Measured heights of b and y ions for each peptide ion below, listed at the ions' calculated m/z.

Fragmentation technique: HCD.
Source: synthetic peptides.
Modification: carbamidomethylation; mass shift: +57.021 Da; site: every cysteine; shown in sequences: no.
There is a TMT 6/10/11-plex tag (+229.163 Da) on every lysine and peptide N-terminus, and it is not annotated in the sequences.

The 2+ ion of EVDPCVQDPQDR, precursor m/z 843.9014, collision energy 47
	175.12[0.51] [y_1+]
	290.15[0.07] [y_2+]
	359.21[0.51] [b_1+]
	418.20[0.02] [y_3+]
	458.28[0.14] [b_2+]
	515.26[1.00] [y_4+]
	573.31[0.50] [b_3+]
	670.36[0.02] [b_4+]
	830.39[0.04] [b_5+]
	1114.49[0.05] [y_9+]

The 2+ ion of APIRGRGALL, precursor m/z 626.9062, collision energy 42
	132.10[0.08] [y_1+]
	245.19[0.09] [y_2+]
	301.21[1.00] [b_1+]
	362.74[0.02] [b_5++]
	371.74[0.02] [y_7++]
	398.26[0.07] [b_2+]
	440.79[0.16] [b_6++]
	469.30[0.08] [b_7++]
	476.81[0.22] [y_9++]
	504.82[0.14] [b_8++]
	511.34[0.19] [b_3+]
	529.35[0.09] [y_5+]
	561.36[0.32] [b_9++]
	586.37[0.24] [y_6+]
	667.45[0.07] [b_4+]
	724.47[0.05] [b_5+]
	742.47[0.05] [y_7+]
	937.59[0.05] [b_7+]
	952.61[0.19] [y_9+]

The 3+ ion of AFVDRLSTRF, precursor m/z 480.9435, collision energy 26
	166.09[0.09] [y_1+]
	301.21[0.04] [b_1+]
	390.23[1.00] [y_6++]
	409.74[0.33] [b_5++]
	423.24[0.06] [y_3+]
	447.74[0.03] [y_7++]
	448.28[0.24] [b_2+]
	509.80[0.08] [b_7++]
	510.27[0.32] [y_4+]
	547.34[0.23] [b_3+]
	560.32[0.15] [b_8++]
	623.35[0.37] [y_5+]
	662.37[0.84] [b_4+]

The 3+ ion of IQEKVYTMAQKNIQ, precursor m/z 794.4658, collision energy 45
	147.08[0.30] [y_1+]
	260.16[0.06] [y_2+]
	343.25[1.00] [b_1+]
	471.31[0.51] [b_2+]
	479.31[0.46] [b_4++]
	528.84[0.39] [b_5++]
	600.36[0.62] [b_3+]
	610.38[0.41] [b_6++]
	660.90[0.42] [b_7++]
	663.36[0.16] [y_9++]
	726.42[0.21] [b_8++]
	731.46[0.19] [y_4+]
	761.94[0.16] [b_9++]
	825.97[0.09] [b_10++]
	859.52[0.05] [y_5+]
	930.56[0.11] [y_6+]
	957.61[0.22] [b_4+]
	1056.68[0.14] [b_5+]
	1061.60[0.08] [y_7+]
	1219.75[0.07] [b_6+]
	1325.71[0.07] [y_9+]
	1522.87[0.07] [b_9+]